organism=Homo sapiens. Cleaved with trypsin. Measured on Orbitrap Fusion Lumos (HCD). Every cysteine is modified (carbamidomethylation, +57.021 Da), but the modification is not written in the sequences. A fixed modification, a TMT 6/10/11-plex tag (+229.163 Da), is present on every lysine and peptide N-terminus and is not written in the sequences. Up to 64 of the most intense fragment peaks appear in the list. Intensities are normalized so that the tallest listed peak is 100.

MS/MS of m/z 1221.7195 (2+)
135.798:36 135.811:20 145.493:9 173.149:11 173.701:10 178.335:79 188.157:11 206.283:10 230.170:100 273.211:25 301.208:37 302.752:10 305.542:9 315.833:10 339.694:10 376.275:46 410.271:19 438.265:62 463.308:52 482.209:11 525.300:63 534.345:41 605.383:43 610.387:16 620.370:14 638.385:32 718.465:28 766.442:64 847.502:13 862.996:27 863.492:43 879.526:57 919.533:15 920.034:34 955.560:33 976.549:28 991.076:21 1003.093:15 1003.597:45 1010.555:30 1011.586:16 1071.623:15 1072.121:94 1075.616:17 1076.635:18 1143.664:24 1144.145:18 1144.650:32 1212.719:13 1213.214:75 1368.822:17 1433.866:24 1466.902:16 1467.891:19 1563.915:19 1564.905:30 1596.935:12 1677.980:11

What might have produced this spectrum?
- AHSIQIMKVEEIAASK: 0.99

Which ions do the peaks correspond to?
{"y1": 376.275, "y2": 463.308, "y3": 534.345, "y4": 605.383, "y5": 718.465, "y6": 847.502, "y7": 976.549, "y8": 1075.616, "y10": 1563.915, "y14^2": 1003.093, "y15^2": 1071.623, "b1": 301.208, "b2": 438.265, "b3": 525.300, "b4": 638.385, "b5": 766.442, "b6": 879.526, "b7": 1010.555, "b9": 1466.902, "b11^2": 862.996, "b12^2": 919.533, "b4-H2O": 620.370, "a1": 273.211, "a2": 410.271, "a4": 610.387, "precursor-H2O^2": 1212.719, "precursor-NH3^2": 1213.214, "whole tag": 230.170, "b11^2 M+1": 863.492, "y10 M+1": 1564.905}